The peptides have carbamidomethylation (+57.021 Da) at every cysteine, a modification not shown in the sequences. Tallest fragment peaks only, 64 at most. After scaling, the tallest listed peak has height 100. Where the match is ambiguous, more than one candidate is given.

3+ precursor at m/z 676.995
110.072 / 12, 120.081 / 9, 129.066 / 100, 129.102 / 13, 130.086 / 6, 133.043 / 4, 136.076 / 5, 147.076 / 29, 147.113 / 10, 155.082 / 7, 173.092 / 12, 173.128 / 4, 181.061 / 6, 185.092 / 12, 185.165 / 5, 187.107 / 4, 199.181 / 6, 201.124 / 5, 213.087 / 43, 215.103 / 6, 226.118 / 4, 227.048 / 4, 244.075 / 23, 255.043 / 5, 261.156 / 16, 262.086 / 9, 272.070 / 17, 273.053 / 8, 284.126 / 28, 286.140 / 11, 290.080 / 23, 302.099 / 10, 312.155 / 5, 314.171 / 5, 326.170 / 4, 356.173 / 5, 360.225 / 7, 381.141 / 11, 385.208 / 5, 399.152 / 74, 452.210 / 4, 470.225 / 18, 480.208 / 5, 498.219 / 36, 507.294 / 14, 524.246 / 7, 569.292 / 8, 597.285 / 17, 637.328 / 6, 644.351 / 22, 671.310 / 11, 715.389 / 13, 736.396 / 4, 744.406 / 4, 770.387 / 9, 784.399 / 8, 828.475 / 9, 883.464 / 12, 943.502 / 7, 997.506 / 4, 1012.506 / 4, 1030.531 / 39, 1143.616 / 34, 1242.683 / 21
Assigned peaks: y(1)+ (147.113); y(2)+ (261.156); y(3)+ (360.225); y(4)+ (507.294); y(5)+ (644.351); y(6)+ (715.389); y(7)+ (828.475); y(8)+ (943.502); y(9)+ (1030.531); y(10)+ (1143.616); y(11)+ (1242.683); b(2)+ (290.080); y(1)-H2O+ (129.102); y(1)-NH3+ (130.086); b(2)-H2O+ (272.070); a(2)+ (262.086); int. PDA (284.126); int. ADV (286.140); int. DAD (302.099); int. DVV (314.171); int. AHF (356.173); int. ADVV (385.208); int. PDAD (399.152); int. PDADV (498.219); int. PDADVV (597.285); imm H (110.072); imm F (120.081); imm C(cam) (133.043)
Best match: ECPDADVVISDLAHFVNK (99%)
Modified residues: only the fixed ones
Monoisotopic mass: 2027.9622 Da
Explained intensity: 54%
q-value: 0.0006
Measured neutral mass: 2027.963 Da
Residues the ladder does not order: E1-C2, P3-V7

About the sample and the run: The study's record names Spodoptera frugiperda and Trichoplusia ni. Recorded for this sample: strain: Sf21; material: cells; extract: tryptic peptides, high pH reversed-phase prefractionated; method: MaxQuant Andromeda peak list, HCD FTMS. For digestion, trypsin was used. The software merged each recognised isotope cluster into one peak at charge 1.